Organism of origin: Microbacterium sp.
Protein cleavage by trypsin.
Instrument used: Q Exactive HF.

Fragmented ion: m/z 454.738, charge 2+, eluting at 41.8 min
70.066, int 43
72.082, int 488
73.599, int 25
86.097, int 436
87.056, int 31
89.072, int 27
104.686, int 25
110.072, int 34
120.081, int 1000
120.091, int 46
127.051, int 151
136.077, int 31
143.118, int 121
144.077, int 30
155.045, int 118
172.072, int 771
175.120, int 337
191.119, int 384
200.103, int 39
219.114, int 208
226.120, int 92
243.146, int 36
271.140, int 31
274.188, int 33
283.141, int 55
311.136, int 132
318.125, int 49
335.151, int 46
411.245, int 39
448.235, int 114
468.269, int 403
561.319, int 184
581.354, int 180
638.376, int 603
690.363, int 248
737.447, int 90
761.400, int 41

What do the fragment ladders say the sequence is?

A precursor at m/z 454.738 with charge 2+ means a neutral mass of 907.461 Da.

The y series is read from the C-terminus and starts from water plus a proton (19.018):
y1 175.120: +156.102 = R
y2 335.151: +160.031 = C(+57.02)
y3 448.235: +113.084 = L/I
y4 561.319: +113.084 = L/I
y5 690.363: +129.044 = E
y6 761.400: +71.037 = A
Step from the last y ion to MH+: 147.07 = F

Calculated mass 907.459 Da; matched peptide FAELIC[+57.0215]R. Note that the steps do not separate L from I.

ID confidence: very high
Explained peaks: 175.120 -> y1, 335.151 -> y2, 448.235 -> y3, 561.319 -> y4, 690.363 -> y5, 761.400 -> y6, 219.114 -> b2, 318.125 -> y2-NH3, 191.119 -> a2, 86.097 -> immonium L/I, 120.081 -> immonium F